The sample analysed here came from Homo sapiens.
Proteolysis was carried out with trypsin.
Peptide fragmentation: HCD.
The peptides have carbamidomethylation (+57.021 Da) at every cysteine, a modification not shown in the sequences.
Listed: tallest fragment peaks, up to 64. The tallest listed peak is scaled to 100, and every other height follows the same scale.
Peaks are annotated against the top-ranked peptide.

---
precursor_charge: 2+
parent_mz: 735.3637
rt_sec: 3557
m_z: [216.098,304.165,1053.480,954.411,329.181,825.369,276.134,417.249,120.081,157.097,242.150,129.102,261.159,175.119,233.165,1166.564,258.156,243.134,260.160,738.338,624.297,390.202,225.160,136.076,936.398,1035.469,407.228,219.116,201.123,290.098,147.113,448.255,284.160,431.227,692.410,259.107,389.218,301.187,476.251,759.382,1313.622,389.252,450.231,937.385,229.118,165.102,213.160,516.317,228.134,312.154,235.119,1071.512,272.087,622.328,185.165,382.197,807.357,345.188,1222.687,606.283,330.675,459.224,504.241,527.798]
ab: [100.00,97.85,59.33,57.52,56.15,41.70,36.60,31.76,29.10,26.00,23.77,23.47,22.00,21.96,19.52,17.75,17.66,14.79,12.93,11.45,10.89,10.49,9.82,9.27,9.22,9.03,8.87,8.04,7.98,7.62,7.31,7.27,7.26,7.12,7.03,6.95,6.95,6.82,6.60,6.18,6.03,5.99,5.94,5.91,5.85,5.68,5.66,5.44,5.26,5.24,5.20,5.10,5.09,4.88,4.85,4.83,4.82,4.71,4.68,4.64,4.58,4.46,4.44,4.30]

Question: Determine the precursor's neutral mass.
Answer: Neutral mass = 2 × (m/z − 1.00728) = 1468.713 Da.

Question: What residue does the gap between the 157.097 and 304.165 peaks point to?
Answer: Here the gap is 147.068, a match for phenylalanine (F) with its residue mass of 147.068.

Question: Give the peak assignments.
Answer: y(1) = 175.119, y(4) = 450.231, y(6) = 624.297, y(7) = 738.338, y(8) = 825.369, y(9) = 954.411, y(10) = 1053.480, y(11) = 1166.564, y(12) = 1313.622, b(1) = 157.097, b(2) = 304.165, b(3) = 417.249, b(4) = 516.317, y(2)-H2O = 258.156, y(3)-H2O = 345.188, y(6)-H2O = 606.283, y(8)-H2O = 807.357, y(9)-H2O = 936.398, y(9)-NH3 = 937.385, y(10)-H2O = 1035.469, a(1) = 129.102, a(3) = 389.252, int(IV-CO) = 185.165, int(VE-CO) = 201.123, int(IV) = 213.160, int(VE) = 229.118, int(FI-CO) = 233.165, int(FI) = 261.159, imm F = 120.081

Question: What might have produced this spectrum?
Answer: (+43.01)-LFIVESNSSSSTR
Assignment confidence: very high, 99%

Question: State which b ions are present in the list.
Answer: b1, b2, b3 and b4.

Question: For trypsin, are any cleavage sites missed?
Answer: No.

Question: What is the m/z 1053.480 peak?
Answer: m/z 1053.480 represents y(10), namely the last 10 residues (VESNSSSSTR), charge 1+.

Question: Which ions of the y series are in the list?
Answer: y1, y4, y6, y7, y8, y9, y10, y11 and y12.